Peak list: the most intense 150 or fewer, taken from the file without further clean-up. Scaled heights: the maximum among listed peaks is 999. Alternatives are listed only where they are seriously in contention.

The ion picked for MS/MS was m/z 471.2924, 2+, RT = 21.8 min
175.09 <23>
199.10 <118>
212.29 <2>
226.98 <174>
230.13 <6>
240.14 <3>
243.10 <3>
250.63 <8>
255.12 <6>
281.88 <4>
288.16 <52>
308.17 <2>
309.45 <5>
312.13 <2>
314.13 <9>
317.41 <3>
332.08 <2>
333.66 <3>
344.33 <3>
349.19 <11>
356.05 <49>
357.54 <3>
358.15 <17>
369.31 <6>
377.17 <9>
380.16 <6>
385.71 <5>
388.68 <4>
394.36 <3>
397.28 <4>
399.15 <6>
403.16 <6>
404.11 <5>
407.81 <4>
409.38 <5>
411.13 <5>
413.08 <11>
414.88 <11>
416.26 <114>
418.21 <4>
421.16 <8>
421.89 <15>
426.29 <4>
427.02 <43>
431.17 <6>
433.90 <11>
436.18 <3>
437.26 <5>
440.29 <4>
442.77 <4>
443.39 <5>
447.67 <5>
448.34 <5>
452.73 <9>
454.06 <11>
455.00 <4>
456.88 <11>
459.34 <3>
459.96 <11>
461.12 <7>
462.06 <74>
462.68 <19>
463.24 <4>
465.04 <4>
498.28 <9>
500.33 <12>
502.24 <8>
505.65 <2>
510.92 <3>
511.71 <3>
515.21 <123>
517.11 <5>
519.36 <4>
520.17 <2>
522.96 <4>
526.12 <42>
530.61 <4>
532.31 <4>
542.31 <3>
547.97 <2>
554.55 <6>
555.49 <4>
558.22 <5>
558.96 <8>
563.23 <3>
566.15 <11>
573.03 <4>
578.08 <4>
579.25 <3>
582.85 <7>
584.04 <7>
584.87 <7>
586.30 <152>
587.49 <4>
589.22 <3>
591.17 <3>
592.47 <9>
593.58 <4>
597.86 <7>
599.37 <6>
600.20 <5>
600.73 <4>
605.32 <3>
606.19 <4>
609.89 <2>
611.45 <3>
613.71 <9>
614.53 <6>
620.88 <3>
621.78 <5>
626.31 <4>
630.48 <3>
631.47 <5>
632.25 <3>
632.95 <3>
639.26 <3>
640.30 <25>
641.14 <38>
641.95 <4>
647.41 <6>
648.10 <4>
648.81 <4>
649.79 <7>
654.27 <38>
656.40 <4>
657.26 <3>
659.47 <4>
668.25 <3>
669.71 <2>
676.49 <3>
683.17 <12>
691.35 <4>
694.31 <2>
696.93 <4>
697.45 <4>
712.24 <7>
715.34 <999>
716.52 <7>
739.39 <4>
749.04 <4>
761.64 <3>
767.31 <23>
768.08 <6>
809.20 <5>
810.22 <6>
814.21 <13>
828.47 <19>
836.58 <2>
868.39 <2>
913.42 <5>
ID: IIEAVQIR
Est. probability: 0.98
Modified residues: none
Precursor mass error: -0.3 ppm
Backbone bonds with an ion: 6 of 7
Organism: Halobacterium salinarum
Observed mass: 940.570 Da
Specificity: one end was not made by the enzyme
Order not fixed by the main ion series: none
Peak identities: 175.09 -> y1; 199.10 -> a2; 226.98 -> b2; 288.16 -> y2; 356.05 -> b3; 416.26 -> y3; 427.02 -> b4; 462.06 -> prec-H2O^2+; 515.21 -> y4; 526.12 -> b5; 586.30 -> y5; 587.49 -> y5 iso1; 654.27 -> b6; 715.34 -> y6; 716.52 -> y6 iso1; 767.31 -> b7

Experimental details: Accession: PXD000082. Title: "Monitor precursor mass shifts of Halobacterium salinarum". The study's record names Halobacterium salinarum and Homo sapiens. The protease here was trypsin. Instrument: LTQ Orbitrap (fragmentation by CID). Expect fragment mass errors of up to 0.5 m/z.